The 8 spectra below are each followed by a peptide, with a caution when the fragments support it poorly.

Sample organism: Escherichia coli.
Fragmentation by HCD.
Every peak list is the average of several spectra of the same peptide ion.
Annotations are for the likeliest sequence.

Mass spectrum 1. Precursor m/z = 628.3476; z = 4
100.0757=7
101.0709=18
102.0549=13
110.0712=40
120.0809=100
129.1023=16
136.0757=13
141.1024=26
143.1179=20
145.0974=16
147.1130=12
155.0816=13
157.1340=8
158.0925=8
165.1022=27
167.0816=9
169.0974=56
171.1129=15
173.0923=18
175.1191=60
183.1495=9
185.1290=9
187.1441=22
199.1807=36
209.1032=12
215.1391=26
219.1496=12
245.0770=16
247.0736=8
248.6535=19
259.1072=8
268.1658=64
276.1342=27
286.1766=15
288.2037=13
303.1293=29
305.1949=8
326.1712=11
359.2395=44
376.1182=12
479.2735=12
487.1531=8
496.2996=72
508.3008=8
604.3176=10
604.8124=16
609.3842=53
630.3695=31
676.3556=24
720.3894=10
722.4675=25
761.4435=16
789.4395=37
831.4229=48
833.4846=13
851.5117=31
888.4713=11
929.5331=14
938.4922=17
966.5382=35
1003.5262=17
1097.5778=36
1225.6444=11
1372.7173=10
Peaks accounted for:
y1 +R: 175.1191
y2 +L: 288.2037
y3 +A: 359.2395
y4 +H: 496.2996
y4^2: 248.6535
y5 +L: 609.3842
y5^2: 305.1949
y6 +I: 722.4675
y7 +E: 851.5117
y8 +D: 966.5382
b2 +AT: 173.0923
b3 +L: 286.1766
y1-17: 158.0925
y4-17: 479.2735
b2-18: 155.0816
b3-18: 268.1658
a2: 145.0974
PA-28 internal: 141.1024
AV-28 internal: 143.1179
AL-28 internal: 157.1340
PA internal: 169.0974
AV internal: 171.1129
AL internal: 185.1290
TL-28 internal: 187.1441
HA internal: 209.1032
TL internal: 215.1391
DE internal: 245.0770
FQ internal: 276.1342
imm. Q: 101.0709
imm. E: 102.0549
imm. H: 110.0712
imm. F: 120.0809
Candidate sequences:
  ATLLIETLPAVFQM[+15.9949]DEILHALR: very likely
Chemical formula: C114H188N28O33S | Explained intensity: 63% | Taxon: Escherichia coli

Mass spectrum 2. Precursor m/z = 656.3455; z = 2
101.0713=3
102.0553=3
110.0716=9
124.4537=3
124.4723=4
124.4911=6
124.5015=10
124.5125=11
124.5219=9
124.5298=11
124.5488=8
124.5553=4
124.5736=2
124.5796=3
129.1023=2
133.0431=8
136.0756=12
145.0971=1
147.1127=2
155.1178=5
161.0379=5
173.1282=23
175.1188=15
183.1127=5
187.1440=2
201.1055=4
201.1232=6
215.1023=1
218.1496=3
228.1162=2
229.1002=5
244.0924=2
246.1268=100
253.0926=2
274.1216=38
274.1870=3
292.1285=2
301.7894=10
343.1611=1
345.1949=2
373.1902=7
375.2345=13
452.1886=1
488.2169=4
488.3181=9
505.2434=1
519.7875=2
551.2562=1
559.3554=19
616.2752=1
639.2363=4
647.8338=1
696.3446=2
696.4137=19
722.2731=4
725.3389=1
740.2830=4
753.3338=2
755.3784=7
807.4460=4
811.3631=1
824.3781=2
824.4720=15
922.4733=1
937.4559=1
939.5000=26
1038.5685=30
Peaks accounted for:
y1 +R: 175.1188
y2 +V: 274.1870
y3 +T: 375.2345
y4 +I: 488.3181
y5 +A: 559.3554
y6 +H: 696.4137
y7 +Q: 824.4720
y8 +D: 939.5000
y9 +V: 1038.5685
y9^2: 519.7875
b2 +C[+57.0215]I: 274.1216
b3 +V: 373.1902
b4 +D: 488.2169
b5 +Q: 616.2752
b6 +H: 753.3338
b7 +A: 824.3781
b8 +I: 937.4559
y7-17: 807.4460
y8-17: 922.4733
a1: 133.0431
a2: 246.1268
a3: 345.1949
a6: 725.3389
p-17^2: 647.8338
TV-28 internal: 173.1282
TV-18 internal: 183.1127
TV internal: 201.1232
VD internal: 215.1023
DQ internal: 244.0924
VDQ internal: 343.1611
DQHA internal: 452.1886
imm. Q: 101.0713
imm. H: 110.0716
Candidate sequences:
  C[+57.0215]IVDQHAITVR: near certain
Chemical formula: C55H94N18O17S | Explained intensity: 71% | Taxon: Escherichia coli

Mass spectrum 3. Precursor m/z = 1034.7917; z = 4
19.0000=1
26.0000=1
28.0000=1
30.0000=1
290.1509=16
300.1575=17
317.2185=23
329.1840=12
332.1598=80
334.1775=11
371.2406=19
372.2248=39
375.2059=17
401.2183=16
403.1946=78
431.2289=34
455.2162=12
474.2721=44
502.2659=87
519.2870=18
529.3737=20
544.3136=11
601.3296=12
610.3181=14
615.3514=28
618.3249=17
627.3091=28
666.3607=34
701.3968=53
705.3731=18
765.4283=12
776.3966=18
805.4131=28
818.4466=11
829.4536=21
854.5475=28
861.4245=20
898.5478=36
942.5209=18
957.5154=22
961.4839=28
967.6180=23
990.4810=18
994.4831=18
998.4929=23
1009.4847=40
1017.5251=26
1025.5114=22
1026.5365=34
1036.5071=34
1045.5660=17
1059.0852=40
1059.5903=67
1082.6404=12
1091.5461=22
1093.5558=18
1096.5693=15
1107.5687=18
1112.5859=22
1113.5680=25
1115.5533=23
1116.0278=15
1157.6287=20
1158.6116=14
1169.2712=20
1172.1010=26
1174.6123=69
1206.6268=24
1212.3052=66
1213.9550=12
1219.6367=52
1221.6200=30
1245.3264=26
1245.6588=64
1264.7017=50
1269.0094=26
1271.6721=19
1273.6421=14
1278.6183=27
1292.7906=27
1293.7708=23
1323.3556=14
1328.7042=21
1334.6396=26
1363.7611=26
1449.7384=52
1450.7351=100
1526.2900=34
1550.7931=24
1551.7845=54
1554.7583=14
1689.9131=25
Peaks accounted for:
y3 +LGK: 317.2185
y5 +VL: 529.3737
y8 +PLD: 854.5475
y9 +L: 967.6180
y10 +D: 1082.6404
y12 +PI: 1292.7906
y18^2: 1045.5660
y22^2: 1271.6721
y29^3: 1112.5859
y31^3 +GE: 1174.6123
y32^3 +I: 1212.3052
y33^3 +V: 1245.3264
y34^3 +A: 1269.0094
y35^3 +Y: 1323.3556
b3 +APY: 332.1598
b4 +A: 403.1946
b5 +V: 502.2659
b6 +I: 615.3514
y21-17^2: 1219.6367
b20-17^2: 1093.5558
a4: 375.2059
a5: 474.2721
IGE internal: 300.1575
YAV internal: 334.1775
PYAV internal: 431.2289
PYAVI internal: 544.3136
PYAVIG internal: 601.3296
y33^3+i: 1245.6588
Candidate sequences:
  APYAVIGEATEELHLSLHDRHFDNQPIDLPLDVLLGK: very likely
Chemical formula: C187H291N49O57 | Explained intensity: 37% | Taxon: Escherichia coli

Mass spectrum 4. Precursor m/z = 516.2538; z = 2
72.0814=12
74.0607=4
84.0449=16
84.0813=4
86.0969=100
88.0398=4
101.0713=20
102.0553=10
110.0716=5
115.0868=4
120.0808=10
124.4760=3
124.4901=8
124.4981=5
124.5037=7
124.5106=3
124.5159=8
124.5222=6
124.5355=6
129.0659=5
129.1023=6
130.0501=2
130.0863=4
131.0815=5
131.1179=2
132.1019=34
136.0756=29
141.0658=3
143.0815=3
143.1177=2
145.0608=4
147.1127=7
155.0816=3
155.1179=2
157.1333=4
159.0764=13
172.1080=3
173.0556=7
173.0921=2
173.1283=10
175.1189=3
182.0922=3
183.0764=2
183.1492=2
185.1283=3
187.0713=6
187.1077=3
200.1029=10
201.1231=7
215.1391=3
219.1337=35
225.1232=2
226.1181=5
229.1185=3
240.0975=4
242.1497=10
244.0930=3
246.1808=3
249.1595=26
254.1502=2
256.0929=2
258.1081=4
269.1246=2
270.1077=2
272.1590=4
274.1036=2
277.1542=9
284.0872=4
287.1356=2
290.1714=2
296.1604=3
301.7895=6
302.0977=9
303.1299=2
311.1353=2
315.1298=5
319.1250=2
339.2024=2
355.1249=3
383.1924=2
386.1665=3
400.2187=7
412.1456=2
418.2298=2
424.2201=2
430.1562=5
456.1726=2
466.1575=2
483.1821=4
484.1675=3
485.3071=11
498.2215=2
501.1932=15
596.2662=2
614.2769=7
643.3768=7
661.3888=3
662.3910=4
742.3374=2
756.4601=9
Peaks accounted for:
y1 +L: 132.1019
y2 +S: 219.1337
y3 +A: 290.1714
y4 +Q: 418.2298
b2 +DG: 173.0556
b3 +E: 302.0977
b4 +Q: 430.1562
b5 +A: 501.1932
b6 +L: 614.2769
b7 +Q: 742.3374
y2-18: 201.1231
y3-18: 272.1590
y4-18: 400.2187
b3-18: 284.0872
b4-18: 412.1456
b5-18: 483.1821
b5-17: 484.1675
b6-18: 596.2662
a1: 88.0398
a2: 145.0608
a3: 274.1036
QAS-18 internal: 269.1246
QAS internal: 287.1356
GEQ internal: 315.1298
GEQA internal: 386.1665
imm. E-18: 84.0449
imm. L/I: 86.0969
imm. Q: 101.0713
imm. E: 102.0553
Candidate sequences:
  DGEQALQASL: near certain
Chemical formula: C42H70N12O18 | Explained intensity: 47% | Taxon: Escherichia coli

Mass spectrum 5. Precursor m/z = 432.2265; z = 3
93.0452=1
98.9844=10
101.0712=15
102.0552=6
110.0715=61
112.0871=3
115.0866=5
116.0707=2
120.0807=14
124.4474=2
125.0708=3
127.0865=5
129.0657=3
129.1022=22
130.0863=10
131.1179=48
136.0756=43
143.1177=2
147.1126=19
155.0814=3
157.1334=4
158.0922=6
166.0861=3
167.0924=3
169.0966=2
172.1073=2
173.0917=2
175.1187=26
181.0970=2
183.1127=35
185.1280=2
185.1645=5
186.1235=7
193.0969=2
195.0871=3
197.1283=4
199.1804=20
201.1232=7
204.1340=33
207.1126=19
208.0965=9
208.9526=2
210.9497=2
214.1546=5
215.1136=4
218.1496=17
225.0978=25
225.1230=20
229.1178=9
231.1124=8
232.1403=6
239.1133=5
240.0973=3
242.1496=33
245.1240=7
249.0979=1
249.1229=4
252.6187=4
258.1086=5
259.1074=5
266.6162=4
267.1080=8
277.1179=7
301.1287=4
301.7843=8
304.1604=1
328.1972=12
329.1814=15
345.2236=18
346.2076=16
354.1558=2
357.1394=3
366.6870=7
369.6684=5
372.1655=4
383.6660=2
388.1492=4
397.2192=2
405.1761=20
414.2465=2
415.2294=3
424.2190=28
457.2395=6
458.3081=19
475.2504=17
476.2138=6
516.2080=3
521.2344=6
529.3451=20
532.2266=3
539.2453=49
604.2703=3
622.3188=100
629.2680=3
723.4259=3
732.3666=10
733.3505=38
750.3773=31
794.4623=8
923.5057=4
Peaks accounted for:
y1 +R: 175.1187
y2 +G: 232.1403
y3 +I: 345.2236
y4 +I: 458.3081
y5 +A: 529.3451
y7 +GH: 723.4259
y8 +A: 794.4623
y9 +E: 923.5057
b3 +AYH: 372.1655
b6 +EAG: 629.2680
b7^2 +H: 383.6660
y1-17: 158.0922
y2-17: 215.1136
y3-17: 328.1972
b3-18: 354.1558
a2: 207.1126
EAG-18 internal: 240.0973
EAG internal: 258.1086
imm. E: 102.0552
imm. H: 110.0715
imm. R-17: 112.0871
imm. Y: 136.0756
Candidate sequences:
  AYHEAGHAIIGR: near certain
Chemical formula: C57H87N19O16 | Explained intensity: 24% | Taxon: Escherichia coli

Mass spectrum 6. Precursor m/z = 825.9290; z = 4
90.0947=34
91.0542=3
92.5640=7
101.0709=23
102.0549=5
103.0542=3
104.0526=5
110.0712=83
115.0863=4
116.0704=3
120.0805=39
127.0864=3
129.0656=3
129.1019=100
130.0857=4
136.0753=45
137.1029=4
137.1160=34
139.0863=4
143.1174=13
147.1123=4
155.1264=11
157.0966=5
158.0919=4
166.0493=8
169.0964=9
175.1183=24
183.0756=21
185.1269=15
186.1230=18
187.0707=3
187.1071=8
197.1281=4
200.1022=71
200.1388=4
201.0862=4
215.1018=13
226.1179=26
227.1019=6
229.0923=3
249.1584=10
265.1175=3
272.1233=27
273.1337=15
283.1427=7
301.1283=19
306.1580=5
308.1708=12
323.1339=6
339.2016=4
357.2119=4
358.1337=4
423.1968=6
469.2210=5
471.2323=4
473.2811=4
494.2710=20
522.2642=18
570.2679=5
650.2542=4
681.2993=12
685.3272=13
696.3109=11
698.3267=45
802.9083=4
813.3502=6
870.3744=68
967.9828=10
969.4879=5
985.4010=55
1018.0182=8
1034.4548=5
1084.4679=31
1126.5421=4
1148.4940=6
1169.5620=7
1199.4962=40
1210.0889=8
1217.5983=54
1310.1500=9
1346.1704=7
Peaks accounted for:
y1 +R: 175.1183
y4 +LGQ: 473.2811
y17^2: 967.9828
y22^2: 1217.5983
y24^2 +GK: 1310.1500
b2 +AQ: 200.1022
y1-17: 158.0919
b2-17: 183.0756
PSS internal: 272.1233
SMIH internal: 469.2210
imm. Q: 101.0709
imm. E: 102.0549
imm. M: 104.0526
imm. H: 110.0712
imm. Y: 136.0753
Candidate sequences:
  AQVAQIAGKPSSEVSMIHARGTCQTYILGQR: toss-up

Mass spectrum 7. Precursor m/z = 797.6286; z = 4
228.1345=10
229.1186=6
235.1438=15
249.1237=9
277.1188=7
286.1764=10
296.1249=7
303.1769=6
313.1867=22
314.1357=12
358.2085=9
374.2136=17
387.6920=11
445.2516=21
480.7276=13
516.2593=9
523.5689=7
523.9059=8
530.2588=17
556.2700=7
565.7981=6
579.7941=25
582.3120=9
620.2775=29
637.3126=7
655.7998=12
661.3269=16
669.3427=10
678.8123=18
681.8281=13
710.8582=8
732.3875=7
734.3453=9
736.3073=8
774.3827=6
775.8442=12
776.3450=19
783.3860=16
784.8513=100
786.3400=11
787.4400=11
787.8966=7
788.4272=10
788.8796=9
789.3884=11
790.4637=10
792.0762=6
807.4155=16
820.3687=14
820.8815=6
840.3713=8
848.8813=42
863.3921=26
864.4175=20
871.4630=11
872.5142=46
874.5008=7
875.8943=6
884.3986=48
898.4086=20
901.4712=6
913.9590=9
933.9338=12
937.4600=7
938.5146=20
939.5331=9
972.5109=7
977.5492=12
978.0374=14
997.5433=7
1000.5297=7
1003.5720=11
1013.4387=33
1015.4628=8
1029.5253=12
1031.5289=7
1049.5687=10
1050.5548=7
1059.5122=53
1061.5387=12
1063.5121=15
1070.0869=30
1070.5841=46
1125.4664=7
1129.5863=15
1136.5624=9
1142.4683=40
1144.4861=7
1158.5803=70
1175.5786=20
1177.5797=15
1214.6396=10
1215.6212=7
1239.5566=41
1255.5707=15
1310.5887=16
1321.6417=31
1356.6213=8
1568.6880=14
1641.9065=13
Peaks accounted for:
y2 +QR: 303.1769
y3 +A: 374.2136
y4 +A: 445.2516
y5 +H: 582.3120
y6 +S: 669.3427
y7 +N: 783.3860
y8 +D: 898.4086
y9 +D: 1013.4387
y11 +LE: 1255.5707
y12 +T: 1356.6213
y12^2: 678.8123
y14 +PD: 1568.6880
y14^2: 784.8513
y14^3: 523.5689
y15^2 +A: 820.3687
y16^2 +G: 848.8813
y17^2 +A: 884.3986
y18^2 +V: 933.9338
y19^2 +Y: 1015.4628
b7: 734.3453
b8 +E: 863.3921
b9^2 +P: 480.7276
b10 +V: 1059.5122
b10^2: 530.2588
b11 +V: 1158.5803
b11^2: 579.7941
b12 +Y: 1321.6417
b12^2: 661.3269
b13^2 +V: 710.8582
y10-17: 1125.4664
y14-18^2: 775.8442
y14-17^2: 776.3450
y16-17^2: 840.3713
y17-17^2: 875.8943
a10: 1031.5289
VAG internal: 228.1345
PDT-18 internal: 296.1249
PDT internal: 314.1357
y14^3+i: 523.9059
y15^2+i: 820.8815
Candidate sequences:
  DAPVVHDEPVVYVAGAPDTLEDDNSHAAQR: near certain
Chemical formula: C136H207N39O50 | Explained intensity: 50% | Taxon: Escherichia coli

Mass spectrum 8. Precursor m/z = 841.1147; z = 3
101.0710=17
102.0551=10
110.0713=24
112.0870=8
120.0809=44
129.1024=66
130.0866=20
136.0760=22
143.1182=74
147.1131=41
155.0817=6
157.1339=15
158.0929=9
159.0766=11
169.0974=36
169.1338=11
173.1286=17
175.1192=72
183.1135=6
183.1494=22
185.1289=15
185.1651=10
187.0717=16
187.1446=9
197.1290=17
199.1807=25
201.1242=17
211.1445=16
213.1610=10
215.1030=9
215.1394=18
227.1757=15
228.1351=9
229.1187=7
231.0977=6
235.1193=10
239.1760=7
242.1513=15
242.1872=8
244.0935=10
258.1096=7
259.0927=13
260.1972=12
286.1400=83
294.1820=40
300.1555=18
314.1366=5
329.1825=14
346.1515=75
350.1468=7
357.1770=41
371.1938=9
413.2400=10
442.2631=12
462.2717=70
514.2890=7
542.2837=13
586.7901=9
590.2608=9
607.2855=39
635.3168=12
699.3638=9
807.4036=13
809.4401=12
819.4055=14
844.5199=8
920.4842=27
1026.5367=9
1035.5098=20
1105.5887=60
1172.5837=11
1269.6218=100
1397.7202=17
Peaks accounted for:
y1 +R: 175.1192
y5: 607.2855
y7 +TV: 807.4036
y8 +L: 920.4842
y9 +D: 1035.5098
y10^2 +H: 586.7901
y11 +P: 1269.6218
y11^2: 635.3168
y12 +K: 1397.7202
y12^2: 699.3638
y18^2: 1026.5367
b3 +AVD: 286.1400
b4 +A: 357.1770
y1-17: 158.0929
y5-17: 590.2608
a2: 143.1182
a4: 329.1825
ALG internal: 242.1513
DAL internal: 300.1555
PHD internal: 350.1468
GLLE internal: 413.2400
imm. E: 102.0551
imm. H: 110.0713
imm. R-17: 112.0870
imm. Y: 136.0760
Candidate sequences:
  AVDALGLLEEIKPHDLTVPYGDR: near certain
Chemical formula: C113H181N29O36 | Explained intensity: 42% | Taxon: Escherichia coli